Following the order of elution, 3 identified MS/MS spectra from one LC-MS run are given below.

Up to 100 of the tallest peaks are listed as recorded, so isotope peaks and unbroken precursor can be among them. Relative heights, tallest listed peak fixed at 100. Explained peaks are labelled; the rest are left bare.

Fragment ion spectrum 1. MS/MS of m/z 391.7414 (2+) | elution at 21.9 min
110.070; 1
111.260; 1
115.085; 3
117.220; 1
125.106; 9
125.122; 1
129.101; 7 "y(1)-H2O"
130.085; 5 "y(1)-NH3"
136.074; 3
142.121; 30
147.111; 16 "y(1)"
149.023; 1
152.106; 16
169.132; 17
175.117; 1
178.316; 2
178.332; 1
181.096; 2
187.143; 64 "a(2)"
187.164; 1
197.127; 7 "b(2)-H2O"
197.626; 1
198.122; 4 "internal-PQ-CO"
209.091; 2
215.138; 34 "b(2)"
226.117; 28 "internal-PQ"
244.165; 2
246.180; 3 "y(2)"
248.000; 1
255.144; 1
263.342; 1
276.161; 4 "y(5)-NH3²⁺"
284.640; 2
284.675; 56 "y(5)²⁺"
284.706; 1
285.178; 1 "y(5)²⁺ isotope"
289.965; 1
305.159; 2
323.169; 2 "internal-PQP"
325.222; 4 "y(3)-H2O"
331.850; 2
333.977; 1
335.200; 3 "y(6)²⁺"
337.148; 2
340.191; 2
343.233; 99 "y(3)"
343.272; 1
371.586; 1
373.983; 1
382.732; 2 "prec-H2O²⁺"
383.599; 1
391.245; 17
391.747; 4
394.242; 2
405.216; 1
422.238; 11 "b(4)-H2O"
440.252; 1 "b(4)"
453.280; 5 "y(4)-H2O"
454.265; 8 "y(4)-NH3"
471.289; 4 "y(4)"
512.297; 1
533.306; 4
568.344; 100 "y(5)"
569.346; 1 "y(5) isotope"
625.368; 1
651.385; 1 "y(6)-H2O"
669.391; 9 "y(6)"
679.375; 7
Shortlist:
- LTPQPVK	99%
Modifications: none | Share of listed intensity explained: 76%

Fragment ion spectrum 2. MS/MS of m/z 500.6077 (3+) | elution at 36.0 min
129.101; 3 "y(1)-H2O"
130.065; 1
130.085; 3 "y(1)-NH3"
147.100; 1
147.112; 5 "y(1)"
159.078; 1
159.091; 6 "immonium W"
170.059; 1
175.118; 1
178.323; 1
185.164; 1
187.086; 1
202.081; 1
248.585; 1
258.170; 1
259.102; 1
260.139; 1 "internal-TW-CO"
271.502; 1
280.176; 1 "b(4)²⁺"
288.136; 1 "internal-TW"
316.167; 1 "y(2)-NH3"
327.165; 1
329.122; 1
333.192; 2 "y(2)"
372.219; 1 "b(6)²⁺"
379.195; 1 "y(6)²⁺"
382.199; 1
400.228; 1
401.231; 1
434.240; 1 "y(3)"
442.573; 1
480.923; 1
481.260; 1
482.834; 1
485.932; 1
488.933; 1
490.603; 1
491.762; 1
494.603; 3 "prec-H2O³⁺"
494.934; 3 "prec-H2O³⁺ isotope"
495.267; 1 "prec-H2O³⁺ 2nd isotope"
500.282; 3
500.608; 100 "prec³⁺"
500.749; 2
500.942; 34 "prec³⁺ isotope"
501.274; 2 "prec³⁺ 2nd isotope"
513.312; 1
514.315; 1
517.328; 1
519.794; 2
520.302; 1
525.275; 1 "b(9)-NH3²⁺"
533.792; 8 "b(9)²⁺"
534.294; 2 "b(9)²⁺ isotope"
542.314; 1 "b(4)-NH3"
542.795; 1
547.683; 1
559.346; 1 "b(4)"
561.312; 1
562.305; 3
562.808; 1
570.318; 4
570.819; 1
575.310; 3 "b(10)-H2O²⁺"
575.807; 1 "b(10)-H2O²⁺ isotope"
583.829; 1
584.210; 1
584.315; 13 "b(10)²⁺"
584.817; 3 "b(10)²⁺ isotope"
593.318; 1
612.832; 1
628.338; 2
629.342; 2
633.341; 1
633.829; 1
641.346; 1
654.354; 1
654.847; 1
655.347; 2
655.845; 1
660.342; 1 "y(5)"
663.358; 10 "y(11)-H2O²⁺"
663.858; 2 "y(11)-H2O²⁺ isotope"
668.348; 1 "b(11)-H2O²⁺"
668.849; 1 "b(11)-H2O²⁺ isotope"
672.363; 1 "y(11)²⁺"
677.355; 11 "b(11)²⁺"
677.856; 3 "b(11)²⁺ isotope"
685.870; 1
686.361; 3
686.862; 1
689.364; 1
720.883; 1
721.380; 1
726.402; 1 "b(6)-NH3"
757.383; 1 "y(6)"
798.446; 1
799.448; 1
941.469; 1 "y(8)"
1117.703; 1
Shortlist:
- RFVRPSPPETWK	99%
Modifications: none | Share of listed intensity explained: 81%
Another precursor seems to contribute: SNGIDLPQR, 2+, precursor 500.26. Ions: y(1) 175.118, b(2) 202.081, b(3) 259.102, y(3) 400.228, y(4) 513.312, y(5) 628.338, y(7) 798.446

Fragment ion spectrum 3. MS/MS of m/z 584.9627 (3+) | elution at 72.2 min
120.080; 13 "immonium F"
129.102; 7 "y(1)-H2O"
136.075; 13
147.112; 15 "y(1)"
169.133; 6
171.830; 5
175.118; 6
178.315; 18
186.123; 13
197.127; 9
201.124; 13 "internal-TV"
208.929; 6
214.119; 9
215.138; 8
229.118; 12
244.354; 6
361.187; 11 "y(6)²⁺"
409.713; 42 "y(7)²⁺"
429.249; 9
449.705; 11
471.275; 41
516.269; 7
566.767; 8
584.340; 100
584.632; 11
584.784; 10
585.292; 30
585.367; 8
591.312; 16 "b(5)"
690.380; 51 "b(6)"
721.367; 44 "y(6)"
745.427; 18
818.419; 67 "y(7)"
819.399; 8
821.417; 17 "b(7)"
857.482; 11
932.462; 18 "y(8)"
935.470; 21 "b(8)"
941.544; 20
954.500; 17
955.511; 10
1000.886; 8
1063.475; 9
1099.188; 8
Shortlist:
- KFDTVVMNPPFGSWK	90%
Modifications: none | Share of listed intensity explained: 42%

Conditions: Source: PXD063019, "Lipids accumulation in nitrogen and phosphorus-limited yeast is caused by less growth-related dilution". The study covers Yarrowia lipolytica and Rhodotorula toruloides. Sample conditions: strain: IFO0880; material: cells; method: label-free data-dependent acquisition, Orbitrap Fusion Lumos. Proteolytic enzyme: trypsin. These are HCD spectra.